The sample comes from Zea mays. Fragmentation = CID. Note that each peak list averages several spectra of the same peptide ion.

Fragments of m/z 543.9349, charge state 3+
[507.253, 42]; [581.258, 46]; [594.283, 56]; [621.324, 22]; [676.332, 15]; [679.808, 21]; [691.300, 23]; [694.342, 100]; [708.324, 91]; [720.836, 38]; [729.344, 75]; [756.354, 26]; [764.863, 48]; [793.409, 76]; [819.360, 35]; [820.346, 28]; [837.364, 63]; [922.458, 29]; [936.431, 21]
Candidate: TAVDHGLVENSGMATK [0.99]
Calculated mass: 1628.7828 Da; Matched intensity: 94%; Bonds covered: 9 of 15; Stretches of unproven order: D4-G6, G12-K16
Labelled peaks:
[507.253, 42] [y5]; [581.258, 46] [b6]; [594.283, 56] [y6]; [621.324, 22] [unassigned]; [676.332, 15] [b7-H2O]; [679.808, 21] [y13++]; [691.300, 23] [y7-NH3]; [694.342, 100] [b7]; [708.324, 91] [y7]; [720.836, 38] [y14-NH3++]; [729.344, 75] [y14++]; [756.354, 26] [y15-NH3++]; [764.863, 48] [y15++]; [793.409, 76] [b8]; [819.360, 35] [y8-H2O]; [820.346, 28] [y8-NH3]; [837.364, 63] [y8]; [922.458, 29] [unassigned]; [936.431, 21] [y9]